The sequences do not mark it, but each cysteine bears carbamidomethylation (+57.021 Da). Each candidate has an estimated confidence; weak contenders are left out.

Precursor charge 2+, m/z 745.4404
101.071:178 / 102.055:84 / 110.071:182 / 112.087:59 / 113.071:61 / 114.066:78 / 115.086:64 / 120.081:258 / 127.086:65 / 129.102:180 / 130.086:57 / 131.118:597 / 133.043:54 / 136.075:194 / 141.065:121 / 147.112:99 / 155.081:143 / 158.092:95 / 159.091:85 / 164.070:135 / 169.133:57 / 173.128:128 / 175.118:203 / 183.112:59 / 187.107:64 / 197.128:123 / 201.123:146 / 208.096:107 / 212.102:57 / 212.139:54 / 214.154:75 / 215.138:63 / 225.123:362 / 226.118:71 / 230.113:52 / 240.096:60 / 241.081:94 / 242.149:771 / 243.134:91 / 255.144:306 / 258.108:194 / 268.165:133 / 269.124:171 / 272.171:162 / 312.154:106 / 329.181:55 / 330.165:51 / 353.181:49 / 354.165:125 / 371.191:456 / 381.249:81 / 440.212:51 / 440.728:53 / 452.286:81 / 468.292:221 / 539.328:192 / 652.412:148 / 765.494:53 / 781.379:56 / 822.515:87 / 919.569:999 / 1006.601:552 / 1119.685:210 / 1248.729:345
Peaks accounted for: [(101.071, "imm Q"), (102.055, "imm E"), (112.087, "imm R-NH3"), (127.086, "internal PG-CO"), (155.081, "internal PG"), (158.092, "y1-NH3"), (169.133, "internal PV-CO"), (173.128, "internal LS-CO"), (175.118, "y1"), (183.112, "internal LS-H2O"), (197.128, "internal PV"), (201.123, "internal LS"), (214.154, "a2"), (215.138, "internal EL-CO"), (225.123, "b2-NH3"), (230.113, "internal QE-CO"), (240.096, "internal QE-H2O"), (242.149, "b2"), (243.134, "internal EL"), (255.144, "y2-NH3"), (258.108, "internal QE"), (268.165, "internal PGL"), (272.171, "y2"), (312.154, "internal ELS-H2O"), (330.165, "internal ELS"), (353.181, "b3-H2O"), (354.165, "b3-NH3"), (371.191, "b3"), (381.249, "internal PGLL"), (452.286, "internal PGLLA"), (468.292, "y4"), (539.328, "y5"), (652.412, "y6"), (765.494, "y7"), (822.515, "y8"), (919.569, "y9"), (1006.601, "y10"), (1119.685, "y11"), (1248.729, "y12")]
Plausible peptides:
* LQELSPGLLAPVPR - secure, 99%
Mods: none
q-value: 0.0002
Taxon: Rattus norvegicus
Residues whose order the peaks leave open: L1-Q2, P11-V12

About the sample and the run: The origin of the sample is Rattus norvegicus. Sample details: method: nanoLC-MS/MS, data-dependent acquisition, label-free. Proteolysis: trypsin.